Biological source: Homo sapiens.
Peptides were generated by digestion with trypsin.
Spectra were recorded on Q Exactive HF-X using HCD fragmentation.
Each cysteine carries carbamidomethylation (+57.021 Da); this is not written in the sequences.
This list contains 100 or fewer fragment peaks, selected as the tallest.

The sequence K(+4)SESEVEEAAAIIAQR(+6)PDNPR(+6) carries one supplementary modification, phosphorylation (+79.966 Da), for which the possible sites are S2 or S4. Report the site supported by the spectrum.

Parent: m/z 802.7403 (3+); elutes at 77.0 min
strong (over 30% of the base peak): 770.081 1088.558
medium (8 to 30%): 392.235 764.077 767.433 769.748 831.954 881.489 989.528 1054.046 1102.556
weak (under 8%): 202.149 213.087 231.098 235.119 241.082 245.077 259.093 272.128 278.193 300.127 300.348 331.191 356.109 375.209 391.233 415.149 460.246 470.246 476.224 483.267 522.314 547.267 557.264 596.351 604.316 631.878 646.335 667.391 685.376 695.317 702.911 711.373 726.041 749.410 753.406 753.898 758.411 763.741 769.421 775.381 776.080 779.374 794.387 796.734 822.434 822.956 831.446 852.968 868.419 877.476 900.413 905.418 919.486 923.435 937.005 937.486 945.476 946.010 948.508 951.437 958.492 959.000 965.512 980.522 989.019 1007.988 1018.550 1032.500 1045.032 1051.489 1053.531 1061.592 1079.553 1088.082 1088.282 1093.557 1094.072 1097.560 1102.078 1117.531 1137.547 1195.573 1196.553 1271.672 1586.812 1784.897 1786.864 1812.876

Localization to S2 is in line with b2+ at 300.127, y18++ at 989.528 and y19++ at 1054.046; localization to S4 is not. S2 is the site: K(+4)S(ph)ESEVEEAAAIIAQR(+6)PDNPR(+6).

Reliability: 98%
Peaks accounted for:
ion	m/z
b2-H3PO4+	202.15
internal PD	213.09
internal EE-CO	231.10
internal EE-H2O	241.08
internal EE	259.09
a2+	272.13
y2+	278.19
b2+	300.13
b3-H3PO4+	331.19
y3-NH3+	375.21
y3+	392.24
y8++	483.27
b5-H3PO4+	547.27
y10++	596.35
y5+	604.32
y11++	631.88
b6-H3PO4+	646.34
y12++	667.39
y13++	702.91
y6-NH3+	749.41
y14++	767.43
precursor-H3PO4+++	770.08
b7-H3PO4+	775.38
precursor-H2O+++	796.73
y15-H2O++	822.96
y15++	831.95
b16-H3PO4++	852.97
y7-NH3+	877.48
y16++	881.49
y17-H2O++	937.01
y17++	946.01
y8-NH3+	948.51
b18-H3PO4++	959.00
y18-H2O++	980.52
y18++	989.53
b18++	1007.99
y19-H2O++	1045.03
y19++	1054.05
y9-NH3+	1061.59
y20-H3PO4++	1088.56
b11-H3PO4+	1117.53
y20++	1137.55
b16-H2O+	1784.90